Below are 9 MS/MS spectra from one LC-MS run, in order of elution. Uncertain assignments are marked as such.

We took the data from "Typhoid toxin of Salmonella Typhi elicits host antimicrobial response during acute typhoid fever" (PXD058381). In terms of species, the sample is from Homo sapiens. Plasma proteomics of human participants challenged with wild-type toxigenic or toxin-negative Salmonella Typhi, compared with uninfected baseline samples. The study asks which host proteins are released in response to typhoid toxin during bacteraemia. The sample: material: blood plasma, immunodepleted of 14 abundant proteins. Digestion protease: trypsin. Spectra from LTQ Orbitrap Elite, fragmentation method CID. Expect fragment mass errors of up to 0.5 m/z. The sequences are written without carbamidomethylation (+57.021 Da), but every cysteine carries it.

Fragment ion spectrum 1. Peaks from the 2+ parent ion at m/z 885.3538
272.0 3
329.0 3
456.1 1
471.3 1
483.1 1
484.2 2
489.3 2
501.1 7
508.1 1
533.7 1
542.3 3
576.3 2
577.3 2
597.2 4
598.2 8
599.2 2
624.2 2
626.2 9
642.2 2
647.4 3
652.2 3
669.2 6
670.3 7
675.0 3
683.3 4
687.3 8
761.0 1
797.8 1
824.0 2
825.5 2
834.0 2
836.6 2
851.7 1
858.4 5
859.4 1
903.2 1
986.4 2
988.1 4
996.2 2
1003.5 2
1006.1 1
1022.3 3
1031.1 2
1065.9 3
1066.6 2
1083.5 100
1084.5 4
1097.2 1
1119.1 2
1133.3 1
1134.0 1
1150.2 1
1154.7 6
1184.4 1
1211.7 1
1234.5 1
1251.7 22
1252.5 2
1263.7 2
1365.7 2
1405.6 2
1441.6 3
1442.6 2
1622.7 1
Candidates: {"ECDNPAPQN(-17.03)GGASCPGR": "65%", "ECDNPAPQ(-17.03)NGGASCPGR": "5%", "other": "30%"}
The fragments leave the site open.
Annotated peaks (best match):
- 489.3: y4
- 576.3: y5
- 647.4: y6
- 858.4: y9
- 986.4: y10
- 1083.5: y11
- 542.3: y11^2
- 1154.7: y12
- 1251.7: y13
- 626.2: y13^2
- 683.3: y14^2
- 687.3: b6
- 1441.6: b14
- 272.0: b2-18
- 501.1: b4-18
- 598.2: b5-18
- 669.2: b6-18
- 670.3: b6-17
- 859.4: y9 M+1
- 1084.5: y11 M+1
- 1252.5: y13 M+1
- 1442.6: b14 M+1

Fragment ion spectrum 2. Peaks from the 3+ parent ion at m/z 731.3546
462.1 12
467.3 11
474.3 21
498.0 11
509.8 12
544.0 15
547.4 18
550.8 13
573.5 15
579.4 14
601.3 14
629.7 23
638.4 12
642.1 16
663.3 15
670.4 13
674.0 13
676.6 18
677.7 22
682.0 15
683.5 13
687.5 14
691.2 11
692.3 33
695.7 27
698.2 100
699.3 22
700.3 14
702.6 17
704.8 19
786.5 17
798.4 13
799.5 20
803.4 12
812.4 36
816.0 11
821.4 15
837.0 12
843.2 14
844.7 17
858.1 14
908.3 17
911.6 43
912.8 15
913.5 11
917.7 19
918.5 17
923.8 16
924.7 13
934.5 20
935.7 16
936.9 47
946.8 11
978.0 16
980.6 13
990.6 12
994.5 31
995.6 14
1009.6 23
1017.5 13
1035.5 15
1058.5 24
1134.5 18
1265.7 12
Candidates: {"M(+31.99)RPSTDTITVM(+15.99)VENSHGLR": "85%", "other": "15%"}
Calculated mass: 2191.0362 Da
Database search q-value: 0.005
Annotated peaks:
- 683.5: y6
- 812.4: y7
- 911.6: y8
- 1058.5: y9
- 579.4: y10^2
- 936.9: y17^2
- 821.4: b7
- 934.5: b8
- 1035.5: b9
- 1134.5: b10
- 691.2: b12^2
- 1009.6: b18^2
- 692.3: a6
- 803.4: b7-18 or b14-18^2
- 912.8: y8 M+1

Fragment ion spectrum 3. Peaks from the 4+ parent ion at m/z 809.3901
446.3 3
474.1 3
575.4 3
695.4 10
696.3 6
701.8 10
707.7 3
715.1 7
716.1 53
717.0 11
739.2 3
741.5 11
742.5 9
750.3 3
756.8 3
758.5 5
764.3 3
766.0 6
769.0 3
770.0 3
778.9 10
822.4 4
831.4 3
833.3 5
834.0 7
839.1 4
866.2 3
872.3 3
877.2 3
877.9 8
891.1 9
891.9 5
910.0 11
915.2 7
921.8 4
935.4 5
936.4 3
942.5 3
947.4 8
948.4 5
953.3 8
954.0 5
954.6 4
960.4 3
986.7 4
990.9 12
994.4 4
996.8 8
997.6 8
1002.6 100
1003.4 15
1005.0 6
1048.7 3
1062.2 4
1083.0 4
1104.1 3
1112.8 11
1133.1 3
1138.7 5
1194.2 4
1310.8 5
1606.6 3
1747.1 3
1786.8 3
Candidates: {"TQFNNNEYSQDLDAYN(+0.98)TKDKIGVELTGR": "65%", "TQFNNNEYSQDLDAYNTKDKIGVELTGR as its M+1 isotope": "10%", "other": "25%"}
Deamidation and a 13C precursor both add about 1 Da.
Annotated peaks (best match):
- 446.3: y4
- 575.4: y5
- 716.1: y13^2
- 891.1: y16^2
- 947.4: y17^2
- 1005.0: y18^2
- 1112.8: y20^2
- 1194.2: y21^2
- 877.9: y23^3
- 1002.6: y26^3
- 954.6: y9-18
- 831.4: b7-17
- 994.4: b8-17

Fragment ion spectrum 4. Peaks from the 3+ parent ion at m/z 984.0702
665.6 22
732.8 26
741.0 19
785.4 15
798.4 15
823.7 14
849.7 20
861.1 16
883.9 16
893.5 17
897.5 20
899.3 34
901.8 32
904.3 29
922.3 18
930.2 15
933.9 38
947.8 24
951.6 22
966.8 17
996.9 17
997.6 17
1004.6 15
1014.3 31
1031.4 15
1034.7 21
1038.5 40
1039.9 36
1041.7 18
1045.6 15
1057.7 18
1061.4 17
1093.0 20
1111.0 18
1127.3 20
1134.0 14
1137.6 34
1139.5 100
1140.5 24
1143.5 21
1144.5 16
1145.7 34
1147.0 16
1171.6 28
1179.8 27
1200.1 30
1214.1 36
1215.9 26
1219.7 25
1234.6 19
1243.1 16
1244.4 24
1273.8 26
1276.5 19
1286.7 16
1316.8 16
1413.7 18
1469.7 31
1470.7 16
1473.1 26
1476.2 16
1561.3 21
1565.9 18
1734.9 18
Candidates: {"DGFQCGPCPEGYTGNGITCIDVDECK as its M+1 isotope": "85%", "other": "15%"}
Calculated mass: 2948.1721 Da
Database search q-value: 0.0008
Annotated peaks:
- 1038.5: y8
- 1139.5: y9
- 741.0: y13^2
- 901.8: y16^2
- 1014.3: y18^2
- 1171.6: y21^2
- 922.3: b8
- 1469.7: b13
- 849.7: b16^2
- 1093.0: b20^2
- 1200.1: b22^2
- 1234.6: y10-18
- 904.3: b8-18
- 1140.5: y9 M+1
- 1470.7: b13 M+1

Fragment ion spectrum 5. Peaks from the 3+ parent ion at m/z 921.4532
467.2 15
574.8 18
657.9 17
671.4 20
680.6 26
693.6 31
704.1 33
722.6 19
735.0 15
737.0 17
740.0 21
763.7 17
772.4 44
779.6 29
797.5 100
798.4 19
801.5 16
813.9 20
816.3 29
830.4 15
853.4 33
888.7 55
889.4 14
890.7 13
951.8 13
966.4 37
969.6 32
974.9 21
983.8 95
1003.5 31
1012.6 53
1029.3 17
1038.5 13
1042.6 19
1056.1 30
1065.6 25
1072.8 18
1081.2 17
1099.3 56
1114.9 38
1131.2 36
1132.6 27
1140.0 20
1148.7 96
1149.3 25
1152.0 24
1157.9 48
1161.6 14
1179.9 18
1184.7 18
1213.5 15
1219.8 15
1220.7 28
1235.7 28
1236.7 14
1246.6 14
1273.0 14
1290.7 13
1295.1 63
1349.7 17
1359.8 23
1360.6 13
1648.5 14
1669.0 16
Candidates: {"HPPVVMN(+0.98)GAVADGILASYATGSSVEYR": "80%", "other": "20%"}
Annotated peaks:
- 467.2: y3
- 797.5: y7
- 969.6: y9
- 1132.6: y10
- 1219.8: y11
- 1290.7: y12
- 1003.5: b10
- 1246.6: b13
- 1359.8: b14
- 680.6: b14^2
- 737.0: b15^2
- 772.4: b16^2
- 983.8: b20^2
- 1099.3: b23^2
- 1148.7: b24^2
- 1213.5: b25^2
- 1295.1: b26^2
- 1042.6: y21-18^2
- 671.4: b14-18^2
- 888.7: b18-18^2
- 816.3: b17^2 or b8-17
- 798.4: y7 M+1

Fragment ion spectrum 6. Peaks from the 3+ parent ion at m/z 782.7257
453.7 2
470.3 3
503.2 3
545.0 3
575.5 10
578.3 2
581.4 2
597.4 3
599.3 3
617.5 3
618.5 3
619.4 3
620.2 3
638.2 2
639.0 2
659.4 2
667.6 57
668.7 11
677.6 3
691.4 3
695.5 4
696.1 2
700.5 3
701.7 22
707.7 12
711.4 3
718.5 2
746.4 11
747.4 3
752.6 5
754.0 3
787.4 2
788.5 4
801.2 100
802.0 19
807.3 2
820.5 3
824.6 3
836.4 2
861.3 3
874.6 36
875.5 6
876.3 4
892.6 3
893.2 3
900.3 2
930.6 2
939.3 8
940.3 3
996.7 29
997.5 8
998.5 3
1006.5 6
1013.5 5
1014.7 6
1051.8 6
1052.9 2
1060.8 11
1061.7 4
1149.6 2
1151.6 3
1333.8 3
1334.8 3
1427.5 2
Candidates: {"LLQDEFPGIPSPLD(-18.01)AAVECHR": "60%", "LLQDEFPGIPSPLDAAVE(-18.01)CHR": "5%", "other": "35%"}
The fragments leave the site open.
Annotated peaks (best match):
- 700.5: y5
- 939.3: y8
- 1149.6: y10
- 575.5: y10^2
- 667.6: y12^2
- 801.2: y15^2
- 874.6: y16^2
- 996.7: y18^2
- 1060.8: y19^2
- 707.7: y19^3
- 470.3: b4
- 746.4: b6
- 900.3: b8
- 1013.5: b9
- 788.5: b15^2
- 701.7: y19-18^3 or y19-17^3
- 747.4: b6 M+1
- 940.3: y8 M+1

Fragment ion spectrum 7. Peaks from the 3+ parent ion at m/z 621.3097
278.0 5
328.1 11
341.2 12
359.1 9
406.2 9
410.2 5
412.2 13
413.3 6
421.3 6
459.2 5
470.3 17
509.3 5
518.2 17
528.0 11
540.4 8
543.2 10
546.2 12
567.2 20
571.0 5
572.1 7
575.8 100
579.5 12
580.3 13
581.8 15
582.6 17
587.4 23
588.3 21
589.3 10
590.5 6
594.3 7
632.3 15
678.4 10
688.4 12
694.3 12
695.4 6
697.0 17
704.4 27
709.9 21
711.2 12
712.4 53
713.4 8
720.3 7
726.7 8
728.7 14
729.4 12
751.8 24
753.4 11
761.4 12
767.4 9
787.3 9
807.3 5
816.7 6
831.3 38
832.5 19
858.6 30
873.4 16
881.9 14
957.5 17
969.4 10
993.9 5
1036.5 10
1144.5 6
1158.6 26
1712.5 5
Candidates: {"LDLQEINNW(+31.99)VQAQMK": "85%", "other": "15%"}
Calculated mass: 1860.9040 Da
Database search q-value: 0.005
Annotated peaks:
- 278.0: y2
- 406.2: y3
- 704.4: y6
- 1036.5: y8
- 575.8: y9^2
- 632.3: y10^2
- 697.0: y11^2
- 470.3: b4
- 712.4: b6
- 1158.6: b9
- 728.7: b12^2
- 858.6: b14^2
- 459.2: y4-18
- 587.4: y5-18
- 694.3: b6-18
- 571.0: b9-18^2
- 713.4: b6 M+1

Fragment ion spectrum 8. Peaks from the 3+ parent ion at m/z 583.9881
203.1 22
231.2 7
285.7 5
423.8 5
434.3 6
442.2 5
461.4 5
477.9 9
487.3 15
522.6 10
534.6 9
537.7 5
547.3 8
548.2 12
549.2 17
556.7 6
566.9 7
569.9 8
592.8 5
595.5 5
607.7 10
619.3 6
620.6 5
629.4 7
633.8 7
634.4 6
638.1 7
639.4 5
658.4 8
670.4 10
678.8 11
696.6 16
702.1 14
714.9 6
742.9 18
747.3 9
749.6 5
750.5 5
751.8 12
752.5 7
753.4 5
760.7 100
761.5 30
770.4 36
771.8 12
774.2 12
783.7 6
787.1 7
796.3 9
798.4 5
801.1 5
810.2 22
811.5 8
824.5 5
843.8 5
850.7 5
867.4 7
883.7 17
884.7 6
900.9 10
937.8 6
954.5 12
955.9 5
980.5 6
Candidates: {"MVETTAYALLTS(-18.01)LNLK": "55%", "MVETTAYALLT(-18.01)SLNLK": "35%"}
The fragments leave the site open.
Annotated peaks (best match):
- 487.3: y4
- 770.4: y7
- 883.7: y8
- 442.2: y8^2
- 954.5: y9
- 477.9: y9^2
- 760.7: y14^2
- 810.2: y15^2
- 796.3: b7
- 867.4: b8
- 980.5: b9
- 547.3: b10^2
- 203.1: a2
- 884.7: y8 M+1

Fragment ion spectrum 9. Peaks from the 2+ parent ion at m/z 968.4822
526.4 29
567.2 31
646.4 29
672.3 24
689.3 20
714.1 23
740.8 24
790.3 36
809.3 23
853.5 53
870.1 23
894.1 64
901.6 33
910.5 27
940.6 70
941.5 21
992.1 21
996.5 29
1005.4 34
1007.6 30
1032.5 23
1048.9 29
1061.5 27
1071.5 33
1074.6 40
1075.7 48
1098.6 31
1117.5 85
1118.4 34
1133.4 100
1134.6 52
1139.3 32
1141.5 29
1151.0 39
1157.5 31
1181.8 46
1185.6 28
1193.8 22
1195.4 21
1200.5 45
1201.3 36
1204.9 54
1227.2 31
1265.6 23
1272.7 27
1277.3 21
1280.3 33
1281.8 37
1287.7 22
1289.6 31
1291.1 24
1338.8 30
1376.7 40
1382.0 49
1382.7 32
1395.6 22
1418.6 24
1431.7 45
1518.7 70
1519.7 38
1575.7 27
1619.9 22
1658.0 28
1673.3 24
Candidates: {"(+27.99)-AVLDVFEEGTEASAATAVK": "35%", "other": "65%"}
Annotated peaks:
- 1005.4: y11
- 1134.6: y12
- 526.4: b5
- 1289.6: b12
- 1376.7: b13
- 1518.7: b15
- 1619.9: b16
- 1071.5: b10-18
- 1200.5: b11-18
- 1061.5: a10
- 1201.3: b11-18 M+1
- 1519.7: b15 M+1